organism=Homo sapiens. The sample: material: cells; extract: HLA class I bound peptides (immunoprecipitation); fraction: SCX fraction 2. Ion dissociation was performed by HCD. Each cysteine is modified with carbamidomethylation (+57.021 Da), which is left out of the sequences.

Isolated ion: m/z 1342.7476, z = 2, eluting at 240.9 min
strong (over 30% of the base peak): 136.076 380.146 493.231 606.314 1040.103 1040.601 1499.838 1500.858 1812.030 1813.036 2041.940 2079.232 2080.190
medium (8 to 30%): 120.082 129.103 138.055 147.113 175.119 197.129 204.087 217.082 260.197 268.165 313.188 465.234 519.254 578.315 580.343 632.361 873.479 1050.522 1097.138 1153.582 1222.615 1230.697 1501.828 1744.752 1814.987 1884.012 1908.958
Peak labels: 147.113 is y1 +K | 260.197 is y2 +L | 632.361 is y6 | 1230.697 is y11 | 1499.838 is y14 +PTA | 1040.103 is y20++ | 217.082 is b2 +SE | 380.146 is b3 +Y | 493.231 is b4 +L | 606.314 is b5 +L | 873.479 is b8 +PVA | 129.103 is y1-H2O | 465.234 is a4 | 578.315 is a5 | 197.129 is int. PV | 268.165 is int. PVA | 313.188 is int. PSK | 580.343 is int. PVAPSK | 120.082 is immonium F | 136.076 is immonium Y | 1040.601 is y20++ iso1
Rank 1: SEYLLPVAPSKPTAPIFLQGLSDLK
Probability correct: 90%
PTMs: none
Elemental formula: C126H202N28O36
Precursor error: -1.1 ppm
Explained intensity: 59%
Bonds covered: 10 of 24
From protein: Myosin light chain kinase, smooth muscle (MYLK, Q15746)
Protein's organism: Homo sapiens
Precursor neutral mass: 2683.481 Da